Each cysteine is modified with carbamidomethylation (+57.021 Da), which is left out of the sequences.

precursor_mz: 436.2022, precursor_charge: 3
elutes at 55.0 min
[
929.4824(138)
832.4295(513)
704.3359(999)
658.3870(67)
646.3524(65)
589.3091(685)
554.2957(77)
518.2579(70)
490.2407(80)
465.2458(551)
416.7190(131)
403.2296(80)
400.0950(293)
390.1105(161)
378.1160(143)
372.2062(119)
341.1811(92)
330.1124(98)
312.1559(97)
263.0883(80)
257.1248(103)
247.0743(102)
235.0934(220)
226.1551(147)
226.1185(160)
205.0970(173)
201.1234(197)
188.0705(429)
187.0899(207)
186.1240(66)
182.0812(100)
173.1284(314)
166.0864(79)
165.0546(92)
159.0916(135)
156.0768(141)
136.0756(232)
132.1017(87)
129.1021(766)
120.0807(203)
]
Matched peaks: 205.0970 -> y1 +W, 490.2407 -> y3 +RE, 589.3091 -> y4 +V, 704.3359 -> y5 +D, 832.4295 -> y6 +K, 416.7190 -> y6++, 929.4824 -> y7 +P, 465.2458 -> y7++, 263.0883 -> b2 +MM, 378.1160 -> b3 +D, 235.0934 -> a2, 226.1551 -> int PK, 247.0743 -> int MD, 341.1811 -> int DPK, 159.0916 -> imm. W
Peptide call: MMDPKDVREW (0.99)
Modifications: none
Formula: C56H87N15O17S2
Theoretical neutral mass: 1305.5846 Da
Precursor mass error: +0.1 ppm
Share of listed intensity explained: 49%
Bonds covered: 7 of 9
Species: Homo sapiens
Observed mass: 1305.585 Da

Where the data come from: Taxonomy: Homo sapiens. The sample was digested using chymotrypsin. Fragmentation: HCD; instrument: Orbitrap Eclipse.